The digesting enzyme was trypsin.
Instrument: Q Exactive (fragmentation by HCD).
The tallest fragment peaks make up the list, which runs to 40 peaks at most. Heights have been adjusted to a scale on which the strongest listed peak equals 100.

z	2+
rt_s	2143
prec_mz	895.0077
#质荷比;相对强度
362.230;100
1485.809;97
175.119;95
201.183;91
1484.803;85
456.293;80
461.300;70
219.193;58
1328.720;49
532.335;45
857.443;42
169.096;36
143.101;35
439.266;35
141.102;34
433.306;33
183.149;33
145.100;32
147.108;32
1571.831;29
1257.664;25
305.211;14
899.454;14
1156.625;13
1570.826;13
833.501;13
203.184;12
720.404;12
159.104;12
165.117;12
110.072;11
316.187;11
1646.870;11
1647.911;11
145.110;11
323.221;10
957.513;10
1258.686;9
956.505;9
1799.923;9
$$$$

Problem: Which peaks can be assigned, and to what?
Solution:
175.119 y1+ +R
456.293 y4+ +PAL
857.443 y8+
956.505 y9+ +V
1156.625 y11+ +SL
1257.664 y12+ +T
1328.720 y13+ +A
362.230 b1+ +[+304.2054]-G
461.300 b2+ +V
532.335 b3+ +A
720.404 b5+ +TS
833.501 b6+ +L
439.266 y4-NH3+
1484.803 b13-NH3+
433.306 a2+
141.102 PA-CO internal
169.096 PA internal
305.211 cleaved tag
957.513 y9+ M+1
1485.809 b13-NH3+ M+1

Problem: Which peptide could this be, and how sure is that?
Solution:
1) [+304.2054]-GVATSLVGQSEPALR	0.99

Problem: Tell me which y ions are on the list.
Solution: y1, y4, y8, y9, y11, y12 and y13.